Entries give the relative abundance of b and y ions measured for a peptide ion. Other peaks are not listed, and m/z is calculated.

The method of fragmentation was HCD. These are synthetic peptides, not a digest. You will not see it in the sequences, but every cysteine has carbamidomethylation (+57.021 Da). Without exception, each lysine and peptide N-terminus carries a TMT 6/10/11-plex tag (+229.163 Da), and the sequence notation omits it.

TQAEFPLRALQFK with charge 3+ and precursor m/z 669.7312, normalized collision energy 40
[
331.2179 [31%] b1
376.2757 [43%] y1
459.2765 [31%] b2
496.3161 [4%] y6^2
523.3442 [46%] y2
530.3136 [29%] b3
586.8349 [14%] b8^2
601.3846 [12%] y8^2
622.3535 [3%] b9^2
651.4027 [35%] y3
659.3562 [100%] b4
674.9188 [40%] y9^2
678.8955 [3%] b10^2
739.4401 [6%] y10^2
742.9248 [9%] b11^2
764.4868 [22%] y4
774.9586 [12%] y11^2
806.4246 [78%] b5
816.4590 [4%] b12^2
835.5239 [31%] y5
838.9879 [14%] y12^2
1016.5614 [8%] b7
1172.6625 [1%] b8
1201.7618 [6%] y8
1348.8302 [3%] y9
1477.8728 [2%] y10
1484.8423 [1%] b11
1548.9099 [2%] y11
]

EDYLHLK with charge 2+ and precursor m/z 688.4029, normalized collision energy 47
[
359.2128 [16%] b1
376.2757 [34%] y1
474.2397 [100%] b2
489.3598 [23%] y2
626.4187 [12%] y3
637.3031 [39%] b3
739.5027 [2%] y4
750.3871 [18%] b4
887.4460 [5%] b5
]

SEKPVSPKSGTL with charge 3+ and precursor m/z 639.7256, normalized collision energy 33
[
233.1496 [3%] y2
317.2022 [11%] b1
402.2550 [100%] b3^2
416.2605 [9%] y6^2
446.2448 [28%] b2
450.7814 [7%] b4^2
459.7765 [8%] y7^2
500.3156 [81%] b5^2
543.8316 [88%] b6^2
557.8371 [11%] y9^2
736.4661 [36%] y10^2
800.9874 [8%] y11^2
803.5027 [12%] b3
831.5137 [45%] y6
918.5458 [32%] y7
999.6239 [8%] b5
1086.6559 [7%] b6
1114.6670 [27%] y9
]

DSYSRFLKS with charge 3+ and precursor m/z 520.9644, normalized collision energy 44
[
106.0499 [7%] y1
345.1971 [93%] b1
419.7165 [46%] b5^2
432.2292 [94%] b2
440.2843 [6%] y5^2
463.3078 [100%] y2
483.8003 [6%] y6^2
493.2507 [6%] b6^2
549.7927 [7%] b7^2
565.3320 [10%] y7^2
576.3918 [45%] y3
595.2925 [63%] b3
608.8480 [44%] y8^2
682.3245 [28%] b4
723.4603 [34%] y4
838.4257 [2%] b5
1098.5781 [6%] b7
]